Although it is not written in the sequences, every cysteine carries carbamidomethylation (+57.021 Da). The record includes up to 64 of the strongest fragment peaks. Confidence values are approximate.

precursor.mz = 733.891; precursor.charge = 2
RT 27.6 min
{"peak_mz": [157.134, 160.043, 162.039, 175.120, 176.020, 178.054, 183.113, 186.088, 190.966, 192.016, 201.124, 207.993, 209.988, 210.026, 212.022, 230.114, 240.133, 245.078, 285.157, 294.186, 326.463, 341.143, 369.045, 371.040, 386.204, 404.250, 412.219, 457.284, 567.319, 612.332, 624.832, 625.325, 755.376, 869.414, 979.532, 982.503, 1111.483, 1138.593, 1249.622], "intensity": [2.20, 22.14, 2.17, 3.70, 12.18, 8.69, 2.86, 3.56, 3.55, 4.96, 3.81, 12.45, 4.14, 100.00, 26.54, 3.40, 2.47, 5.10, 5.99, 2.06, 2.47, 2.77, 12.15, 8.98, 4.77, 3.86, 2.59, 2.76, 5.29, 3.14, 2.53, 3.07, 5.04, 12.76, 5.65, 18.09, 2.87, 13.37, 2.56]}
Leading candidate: VTQGVINGMYSGIK (99%)
Calculated monoisotopic mass: 1465.7599 Da
Explained intensity: 23%
Cleavages seen: 8 of 13
Measured neutral mass: 1465.767 Da
Order not fixed by the main ion series: V1-T2, G8-M9, S11-K14
Annotation: 183.113 (b2-H2O); 201.124 (b2); 285.157 (QGV internal); 386.204 (b4); 404.250 (y4); 567.319 (y5); 755.376 (y7); 869.414 (y8); 982.503 (y9); 1138.593 (y11); 1249.622 (y12-NH3)

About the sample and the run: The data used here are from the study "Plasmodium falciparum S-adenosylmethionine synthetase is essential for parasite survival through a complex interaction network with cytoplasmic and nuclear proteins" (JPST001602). Conditions of this sample: organism: Plasmodium falciparum; strain: NF54; extract: streptavidin pull-down of biotinylated proteins; method: nanoLC-MS/MS Orbitrap Exploris 480 DDA positive mode. The protein sample was treated with trypsin for digestion. Spectra were acquired by HCD fragmentation.